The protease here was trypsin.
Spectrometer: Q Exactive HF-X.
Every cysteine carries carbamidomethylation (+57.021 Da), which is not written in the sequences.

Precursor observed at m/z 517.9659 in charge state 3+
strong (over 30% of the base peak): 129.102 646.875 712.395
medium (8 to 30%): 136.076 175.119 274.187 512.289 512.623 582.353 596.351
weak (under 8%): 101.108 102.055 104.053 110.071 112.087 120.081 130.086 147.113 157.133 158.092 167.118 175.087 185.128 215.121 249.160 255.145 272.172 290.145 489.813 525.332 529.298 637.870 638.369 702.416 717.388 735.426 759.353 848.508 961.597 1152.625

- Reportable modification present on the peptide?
  None to report.

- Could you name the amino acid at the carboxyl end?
  Arginine, symbol R.

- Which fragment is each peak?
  {"175.119": "y1 +R", "272.172": "y2 +P", "596.351": "y5 +PIN", "489.813": "y8(2+) +LIR", "525.332": "y9(2+) +A", "582.353": "y10(2+) +N", "646.875": "y11(2+) +E", "712.395": "y12(2+) +M", "158.092": "y1-NH3", "255.145": "y2-NH3", "735.426": "y6-NH3", "848.508": "y7-NH3", "961.597": "y8-NH3", "637.870": "y11-H2O(2+)", "101.108": "a1", "512.289": "parent-NH3(3+)", "157.133": "internal AL-CO", "185.128": "internal AL", "102.055": "imm. E", "104.053": "imm. M", "112.087": "imm. R-NH3", "512.623": "parent-NH3(3+) isotope", "638.369": "y11-H2O(2+) isotope"}

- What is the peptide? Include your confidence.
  {"KMENALIRPINPR": "confident"}